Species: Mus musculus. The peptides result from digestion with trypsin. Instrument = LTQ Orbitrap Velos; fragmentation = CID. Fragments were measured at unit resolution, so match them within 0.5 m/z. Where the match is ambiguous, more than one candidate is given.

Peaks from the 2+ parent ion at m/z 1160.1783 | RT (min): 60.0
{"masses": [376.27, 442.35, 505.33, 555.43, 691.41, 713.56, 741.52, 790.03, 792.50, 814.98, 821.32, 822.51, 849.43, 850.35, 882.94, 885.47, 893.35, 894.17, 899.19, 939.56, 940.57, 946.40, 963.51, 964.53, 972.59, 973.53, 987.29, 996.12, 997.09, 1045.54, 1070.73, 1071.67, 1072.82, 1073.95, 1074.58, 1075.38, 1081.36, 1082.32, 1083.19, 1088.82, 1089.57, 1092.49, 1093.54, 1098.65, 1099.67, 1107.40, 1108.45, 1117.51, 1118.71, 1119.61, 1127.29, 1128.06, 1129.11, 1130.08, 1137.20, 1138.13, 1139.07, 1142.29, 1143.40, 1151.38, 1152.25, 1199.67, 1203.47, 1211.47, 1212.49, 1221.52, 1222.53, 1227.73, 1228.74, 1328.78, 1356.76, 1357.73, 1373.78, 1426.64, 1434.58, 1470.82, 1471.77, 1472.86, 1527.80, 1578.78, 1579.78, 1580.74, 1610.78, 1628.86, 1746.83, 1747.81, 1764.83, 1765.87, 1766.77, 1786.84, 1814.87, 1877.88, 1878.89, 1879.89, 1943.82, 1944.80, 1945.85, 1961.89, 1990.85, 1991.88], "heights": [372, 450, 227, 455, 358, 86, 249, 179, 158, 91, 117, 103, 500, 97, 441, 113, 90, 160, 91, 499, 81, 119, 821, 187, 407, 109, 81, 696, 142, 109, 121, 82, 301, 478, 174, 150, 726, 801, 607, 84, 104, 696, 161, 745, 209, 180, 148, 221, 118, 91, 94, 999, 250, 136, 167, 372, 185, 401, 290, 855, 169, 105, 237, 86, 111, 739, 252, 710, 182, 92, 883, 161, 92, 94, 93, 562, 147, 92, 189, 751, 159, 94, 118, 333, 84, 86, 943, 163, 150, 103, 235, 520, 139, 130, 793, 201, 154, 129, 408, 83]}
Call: [TMT6plex]-VIIWK[TMT6plex]EENGTWEK[TMT6plex]
Conf.: very strong, 99%
Modified residues: a TMT 6/10/11-plex tag on the N-terminus, a TMT 6/10/11-plex tag on K5 and a TMT 6/10/11-plex tag on K13
Calculated monoisotopic mass: 2318.3243 Da
Mass error: +7.6 ppm
Explained intensity: 61%
Cleavages seen: 12 of 12
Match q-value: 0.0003
Protein match: Protein SEC13 homolog (Sec13, Q9D1M0)
Precursor neutral mass: 2318.342 Da
Ion assignments:
y10	1764.83
b7	1356.76
precursor-H2O^2+	1151.38
y6	963.51
y9	1578.78
b5	1098.65
y8	1221.52
b6	1227.73
y12^2+	996.12
y7	1092.49
b8	1470.82
y11	1877.88
y5	849.43
y11^2+	939.56
b3	555.43
b2	442.35
y10^2+	882.94
y12	1990.85
b12^2+	972.59
y1	376.27
y3	691.41
b10	1628.86
y8 isotope	1222.53
b4	741.52
y8-H2O	1203.47
b11	1814.87
y2	505.33
b5 isotope	1099.67
b9	1527.80
y6 isotope	964.53
b6 isotope	1228.74
y9^2+	790.03
y10 isotope	1765.87
y7 isotope	1093.54
b7 isotope	1357.73
y9 isotope	1579.78
y4	792.50
b8 isotope	1471.77
y11 isotope	1878.89
a5	1070.73
y6-NH3	946.40
b10-H2O	1610.78
y5 isotope	850.35
a7	1328.78
b10^2+	814.98
y10-H2O	1746.83
y12 isotope	1991.88